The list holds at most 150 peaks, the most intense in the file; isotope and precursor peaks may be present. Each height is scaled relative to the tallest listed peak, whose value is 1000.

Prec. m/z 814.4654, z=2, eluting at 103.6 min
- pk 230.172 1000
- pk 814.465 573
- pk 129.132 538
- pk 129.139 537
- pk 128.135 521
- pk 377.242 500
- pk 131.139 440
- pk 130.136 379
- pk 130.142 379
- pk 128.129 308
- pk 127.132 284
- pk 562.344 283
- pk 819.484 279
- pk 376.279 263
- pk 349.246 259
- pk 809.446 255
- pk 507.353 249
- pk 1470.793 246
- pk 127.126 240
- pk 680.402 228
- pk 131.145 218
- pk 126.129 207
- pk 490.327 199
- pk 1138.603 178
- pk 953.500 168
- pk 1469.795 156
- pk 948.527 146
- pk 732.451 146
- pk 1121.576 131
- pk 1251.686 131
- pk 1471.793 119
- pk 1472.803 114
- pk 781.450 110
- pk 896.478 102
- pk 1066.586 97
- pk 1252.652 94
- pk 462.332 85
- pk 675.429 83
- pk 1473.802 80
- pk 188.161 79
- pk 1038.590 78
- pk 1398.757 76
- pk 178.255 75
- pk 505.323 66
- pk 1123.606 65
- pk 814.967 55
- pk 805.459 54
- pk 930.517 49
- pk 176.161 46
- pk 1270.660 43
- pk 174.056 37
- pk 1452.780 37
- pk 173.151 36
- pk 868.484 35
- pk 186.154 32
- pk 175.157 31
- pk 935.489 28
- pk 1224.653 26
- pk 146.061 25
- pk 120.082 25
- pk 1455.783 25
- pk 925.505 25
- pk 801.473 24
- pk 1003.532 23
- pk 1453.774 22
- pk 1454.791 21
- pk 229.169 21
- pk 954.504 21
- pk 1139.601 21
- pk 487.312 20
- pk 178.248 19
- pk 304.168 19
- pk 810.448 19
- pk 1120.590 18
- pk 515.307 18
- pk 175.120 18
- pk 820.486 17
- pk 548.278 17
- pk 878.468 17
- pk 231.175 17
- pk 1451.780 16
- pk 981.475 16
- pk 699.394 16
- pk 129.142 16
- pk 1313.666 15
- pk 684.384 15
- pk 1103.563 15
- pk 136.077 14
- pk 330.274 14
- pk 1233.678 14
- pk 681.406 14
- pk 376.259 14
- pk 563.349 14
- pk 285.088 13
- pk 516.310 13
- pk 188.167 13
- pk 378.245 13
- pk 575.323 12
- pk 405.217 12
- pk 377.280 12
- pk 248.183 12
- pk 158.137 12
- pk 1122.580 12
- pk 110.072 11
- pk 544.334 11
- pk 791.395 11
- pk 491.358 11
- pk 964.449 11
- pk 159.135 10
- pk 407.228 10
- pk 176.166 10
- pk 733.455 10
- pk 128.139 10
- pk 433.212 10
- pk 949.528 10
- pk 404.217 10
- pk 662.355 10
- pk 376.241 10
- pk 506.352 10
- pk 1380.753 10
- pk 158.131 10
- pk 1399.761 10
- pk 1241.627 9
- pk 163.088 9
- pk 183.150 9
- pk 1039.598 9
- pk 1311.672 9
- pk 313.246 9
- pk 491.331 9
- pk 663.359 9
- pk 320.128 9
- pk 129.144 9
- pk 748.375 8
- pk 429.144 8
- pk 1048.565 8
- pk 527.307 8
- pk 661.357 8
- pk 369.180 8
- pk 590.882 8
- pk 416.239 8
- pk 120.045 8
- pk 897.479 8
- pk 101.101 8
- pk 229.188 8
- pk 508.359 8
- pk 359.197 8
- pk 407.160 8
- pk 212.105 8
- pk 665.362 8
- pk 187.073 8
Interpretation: (tmt)-FLW(kyn)ESGLGEK(tmt)
Confidence: 0.90
Modifications: a TMT 6/10/11-plex tag on the N-terminus, oxidation to kynurenine on W3 and a TMT 6/10/11-plex tag on K10
Chemical formula: C70[13C]8H120N14[15N]2O21
Calculated mass: 1626.9023 Da
Precursor error: +8.6 ppm
Matched intensity: 82%
Organism: Desulfitobacterium hafniense
Neutral mass: 1626.916 Da
Residues the ladder does not order: none
Peak identities:
120.082: immonium F
126.129: tag reporter
127.126: tag reporter
127.132: tag reporter
128.129: tag reporter
128.135: tag reporter
128.139: tag reporter
129.132: tag reporter
129.139: tag reporter
129.142: tag reporter
129.144: tag reporter
130.136: tag reporter
130.142: tag reporter
131.139: tag reporter
131.145: tag reporter
187.073: int(GE)
230.172: cleaved tag
231.175: cleaved tag+i
304.168: int(LW(kyn))
320.128: int(W(kyn)E)
349.246: a1
376.279: y1
377.242: b1
377.280: y1+i
378.245: b1+i
407.160: int(W(kyn)ES)
433.212: int(LW(kyn)E)
462.332: a2
487.312: y2-18
490.327: b2
491.331: b2+i
505.323: y2
544.334: y3-18
562.344: y3
563.349: y3+i
675.429: y4
680.402: b3
681.406: b3+i
732.451: y5
733.455: y5+i
781.450: a4
801.473: y6-18
805.459: precursor-18^2
809.446: b4
810.448: b4+i
814.465: precursor^2
814.967: precursor^2+i
819.484: y6
820.486: y6+i
868.484: a5
878.468: b5-18
896.478: b5
897.479: b5+i
925.505: a6
930.517: y7-18
935.489: b6-18
948.527: y7
949.528: y7+i
953.500: b6
954.504: b6+i
1038.590: a7
1039.598: a7+i
1048.565: b7-18
1066.586: b7
1120.590: y8-18
1121.576: y8-17
1122.580: y8-17+i
1123.606: b8
1138.603: y8
1139.601: y8+i
1224.653: a9
1233.678: y9-18
1251.686: y9
1252.652: b9

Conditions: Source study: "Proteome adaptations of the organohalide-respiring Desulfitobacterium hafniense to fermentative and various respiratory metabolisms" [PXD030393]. The sample was prepared from Desulfitobacterium hafniense DCB-2. The sample: strain: DCB-2; material: cells; extract: OFF-Gel peptide fraction; fraction: 02. Protein cleavage by trypsin. MS2 spectra: HCD, acquired on Orbitrap Fusion Lumos.